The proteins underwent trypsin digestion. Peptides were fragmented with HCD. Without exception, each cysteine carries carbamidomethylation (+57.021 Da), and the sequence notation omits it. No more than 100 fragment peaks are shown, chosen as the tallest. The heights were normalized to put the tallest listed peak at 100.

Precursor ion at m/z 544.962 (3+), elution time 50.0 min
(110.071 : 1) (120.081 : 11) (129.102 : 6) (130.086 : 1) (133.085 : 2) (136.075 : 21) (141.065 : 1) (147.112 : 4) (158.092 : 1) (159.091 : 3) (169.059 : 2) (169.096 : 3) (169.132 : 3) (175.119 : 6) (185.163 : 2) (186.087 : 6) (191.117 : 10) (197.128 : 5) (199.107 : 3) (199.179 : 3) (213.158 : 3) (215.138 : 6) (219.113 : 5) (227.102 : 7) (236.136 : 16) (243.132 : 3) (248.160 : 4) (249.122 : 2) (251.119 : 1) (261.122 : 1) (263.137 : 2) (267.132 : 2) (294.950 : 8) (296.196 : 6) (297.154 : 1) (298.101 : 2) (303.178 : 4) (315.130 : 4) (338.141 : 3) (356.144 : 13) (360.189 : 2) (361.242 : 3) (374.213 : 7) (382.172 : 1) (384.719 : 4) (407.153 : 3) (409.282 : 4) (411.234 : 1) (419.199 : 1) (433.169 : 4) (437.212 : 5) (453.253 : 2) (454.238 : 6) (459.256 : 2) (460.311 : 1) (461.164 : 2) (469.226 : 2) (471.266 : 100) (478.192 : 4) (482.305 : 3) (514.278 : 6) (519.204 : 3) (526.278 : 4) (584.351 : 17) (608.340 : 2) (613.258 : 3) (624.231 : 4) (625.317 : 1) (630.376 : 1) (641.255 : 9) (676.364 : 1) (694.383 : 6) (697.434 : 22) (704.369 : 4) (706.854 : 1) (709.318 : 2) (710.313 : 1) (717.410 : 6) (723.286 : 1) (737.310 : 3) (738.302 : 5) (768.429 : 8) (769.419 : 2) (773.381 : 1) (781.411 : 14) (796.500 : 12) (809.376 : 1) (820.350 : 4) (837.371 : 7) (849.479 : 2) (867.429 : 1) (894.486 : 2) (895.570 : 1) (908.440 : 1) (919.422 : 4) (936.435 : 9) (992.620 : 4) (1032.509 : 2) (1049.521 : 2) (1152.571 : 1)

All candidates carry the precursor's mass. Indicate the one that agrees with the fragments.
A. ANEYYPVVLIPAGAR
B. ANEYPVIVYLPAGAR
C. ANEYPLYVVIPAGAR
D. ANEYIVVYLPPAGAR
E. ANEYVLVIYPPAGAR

ANEYYPVVLIPAGAR, listed as A. In terms of matched b and y ions, the counts are 19 for A, 11 for B, 11 for C, 9 for D and 9 for E.

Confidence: almost certain
Fragment matches: imm Y at 136.075, a2 at 158.092, b2-NH3 at 169.059, internal-PA at 169.096, internal-PV-CO at 169.132, y1 at 175.119, internal-VL-CO at 185.163, b2 at 186.087, internal-PV at 197.128, internal-VL at 213.158, y5^2 at 236.136, internal-YP at 261.122, internal-PVV at 296.196, internal-PAGA at 297.154, b3-NH3 at 298.101, y3 at 303.178, b3 at 315.130, internal-YPV at 360.189, y4 at 374.213, internal-NEY at 407.153, internal-PVVL at 409.282, y5-NH3 at 454.238, internal-YPVV at 459.256, b4-NH3 at 461.164, y5 at 471.266, b4 at 478.192, y6 at 584.351, a5 at 613.258, b5-NH3 at 624.231, b5 at 641.255, y7 at 697.434, a6 at 710.313, b6 at 738.302, y14^2 at 781.411, y8 at 796.500, a7 at 809.376, b7-NH3 at 820.350, b7 at 837.371, y9 at 895.570, b8-NH3 at 919.422, b8 at 936.435, y10 at 992.620, b9-NH3 at 1032.509, b9 at 1049.521